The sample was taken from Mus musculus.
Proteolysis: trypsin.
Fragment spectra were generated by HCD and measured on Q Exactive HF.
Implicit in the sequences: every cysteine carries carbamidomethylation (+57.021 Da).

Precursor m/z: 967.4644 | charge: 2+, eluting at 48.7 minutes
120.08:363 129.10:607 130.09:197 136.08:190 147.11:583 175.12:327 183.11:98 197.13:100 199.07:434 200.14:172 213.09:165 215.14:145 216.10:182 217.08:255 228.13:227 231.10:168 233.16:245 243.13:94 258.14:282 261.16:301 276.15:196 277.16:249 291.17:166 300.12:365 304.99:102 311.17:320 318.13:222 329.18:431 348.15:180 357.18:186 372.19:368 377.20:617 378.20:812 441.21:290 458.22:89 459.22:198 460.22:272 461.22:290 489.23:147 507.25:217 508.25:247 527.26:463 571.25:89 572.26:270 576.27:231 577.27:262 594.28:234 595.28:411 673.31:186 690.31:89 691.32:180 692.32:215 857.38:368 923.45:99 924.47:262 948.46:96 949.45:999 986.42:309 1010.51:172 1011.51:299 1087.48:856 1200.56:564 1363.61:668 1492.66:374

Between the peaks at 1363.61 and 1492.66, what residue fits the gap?
A residue mass of 129.04, that of glutamate (E), matches the observed gap of 129.05.

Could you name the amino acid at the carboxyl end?
Arginine (R)

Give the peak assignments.
y1	175.12
y5	527.26
y8	857.38
y9	986.42
y10	1087.48
y11	1200.56
y12	1363.61
y13	1492.66
b2	215.14
b3	329.18
y12-H2O++	673.31
b2-H2O	197.13
b3-H2O	311.17
int SGA	216.10
int TES-H2O	300.12
int TES	318.13
int NLE	357.18
int TNLE	458.22
imm Y	136.08

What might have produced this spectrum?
{"LTNLEYLTESQDSGAHR": "99%"}

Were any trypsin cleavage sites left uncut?
No, none.

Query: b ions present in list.
b2 and b3.

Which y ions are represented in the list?
y1, y5, y8, y9, y10, y11, y12 and y13.

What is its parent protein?
Inactive serine/threonine-protein kinase TEX14 (Tex14, Q7M6U3), residues 386 to 402.